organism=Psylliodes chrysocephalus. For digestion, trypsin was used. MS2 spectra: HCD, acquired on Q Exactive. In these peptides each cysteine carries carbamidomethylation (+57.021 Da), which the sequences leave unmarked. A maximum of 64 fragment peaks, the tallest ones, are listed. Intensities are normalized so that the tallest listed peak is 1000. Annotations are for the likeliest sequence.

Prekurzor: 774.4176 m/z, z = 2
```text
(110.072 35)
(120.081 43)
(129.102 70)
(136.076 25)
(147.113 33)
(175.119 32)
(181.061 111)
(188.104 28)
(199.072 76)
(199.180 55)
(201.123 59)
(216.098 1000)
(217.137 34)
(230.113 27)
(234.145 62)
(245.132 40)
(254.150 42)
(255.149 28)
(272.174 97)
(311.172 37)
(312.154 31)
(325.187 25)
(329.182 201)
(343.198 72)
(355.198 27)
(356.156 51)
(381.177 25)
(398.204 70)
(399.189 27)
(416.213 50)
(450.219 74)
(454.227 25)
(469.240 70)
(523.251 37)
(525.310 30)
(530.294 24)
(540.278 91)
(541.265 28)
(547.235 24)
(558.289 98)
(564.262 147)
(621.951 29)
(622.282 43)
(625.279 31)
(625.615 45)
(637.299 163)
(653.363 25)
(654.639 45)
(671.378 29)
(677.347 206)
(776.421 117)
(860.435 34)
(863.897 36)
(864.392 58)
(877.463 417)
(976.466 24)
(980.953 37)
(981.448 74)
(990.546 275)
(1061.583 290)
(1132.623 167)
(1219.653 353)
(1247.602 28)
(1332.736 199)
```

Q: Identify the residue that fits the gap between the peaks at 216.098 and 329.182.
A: Observed 113.084, residue mass 113.084, matched to leucine or isoleucine (L/I).

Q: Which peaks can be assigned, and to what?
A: y1+ (147.11); y2+ (234.15); y4+ (450.22); y5+ (564.26); y6+ (677.35); y7+ (776.42); y8+ (877.46); y9+ (990.55); y10+ (1061.58); y11+ (1132.62); y12+ (1219.65); y13+ (1332.74); b2+ (216.10); b3+ (329.18); b4+ (416.21); b6+ (558.29); b7+ (671.38); y1-H2O+ (129.10); y5-NH3+ (547.24); y8-NH3+ (860.44); b2-NH3+ (199.07); b3-H2O+ (311.17); b3-NH3+ (312.15); b4-H2O+ (398.20); b4-NH3+ (399.19); b5-H2O+ (469.24); b6-H2O+ (540.28); b6-NH3+ (541.27); b7-H2O+ (653.36); a2+ (188.10); a6+ (530.29); internal LS (201.12); internal SAA (230.11); internal LSAA (343.20)

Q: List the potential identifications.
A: SQLSAAITVLNSESK, probability 0.99

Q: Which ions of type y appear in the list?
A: y1, y2, y4, y5, y6, y7, y8, y9, y10, y11, y12 and y13.

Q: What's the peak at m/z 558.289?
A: Identity of m/z 558.289: b6+ - the first 6 residues (SQLSAA), charge 1+.

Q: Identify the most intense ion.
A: Ion: b2+. m/z: 216.098. Corresponds to the first 2 residues (SQ), charge 1+.

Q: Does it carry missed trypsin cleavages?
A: No.